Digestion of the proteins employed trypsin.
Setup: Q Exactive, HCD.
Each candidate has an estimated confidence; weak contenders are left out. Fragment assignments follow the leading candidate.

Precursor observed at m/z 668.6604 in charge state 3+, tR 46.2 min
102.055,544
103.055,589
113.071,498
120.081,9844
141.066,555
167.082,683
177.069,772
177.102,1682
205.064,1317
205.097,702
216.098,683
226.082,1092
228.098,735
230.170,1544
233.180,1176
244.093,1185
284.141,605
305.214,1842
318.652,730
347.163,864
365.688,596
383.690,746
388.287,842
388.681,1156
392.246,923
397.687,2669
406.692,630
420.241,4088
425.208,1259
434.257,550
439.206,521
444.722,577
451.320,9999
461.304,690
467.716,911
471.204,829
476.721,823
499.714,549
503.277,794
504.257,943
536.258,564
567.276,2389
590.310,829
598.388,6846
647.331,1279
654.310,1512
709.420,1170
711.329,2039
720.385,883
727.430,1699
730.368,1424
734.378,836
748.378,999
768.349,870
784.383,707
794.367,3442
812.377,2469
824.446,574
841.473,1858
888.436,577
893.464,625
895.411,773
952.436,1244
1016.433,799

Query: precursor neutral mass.
First m/z − 1.00728, then × 3: 2002.959 Da.

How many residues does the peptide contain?
Number of residues: 12.

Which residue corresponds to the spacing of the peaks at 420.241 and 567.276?
The spacing comes out at 147.035. That corresponds to methionine (M) with oxidation, residue mass 147.035.

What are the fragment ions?
immonium E = 102.055, immonium F = 120.081, M[Oxidation]G-CO internal = 177.069, GF-CO internal = 177.102, M[Oxidation]G internal = 205.064, GF internal = 205.097, NE-CO internal = 216.098, NE-H2O internal = 226.082, NE internal = 244.093, intact tag = 305.214, a1 = 392.246, b1 = 420.241, y1 = 451.320, b2-CH4SO = 503.277, b2 = 567.276, b3-CH4SO = 590.310, y2 = 598.388, y8 2+ = 647.331, b3 = 654.310, y3-H2O = 709.420, b4 = 711.329, y3 = 727.430, b5-CH4SO = 748.378, a5 = 784.383, b5-H2O = 794.367, b5 = 812.377, y4-NH3 = 824.446, y4 = 841.473, b6-CH4SO = 895.411, b7-CH4SO = 952.436, b7 = 1016.433

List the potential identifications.
[TMTpro]-DM[Oxidation]SGTM[Oxidation]GFNEFK[TMTpro] [0.99]

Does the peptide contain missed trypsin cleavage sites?
Missed sites: 0.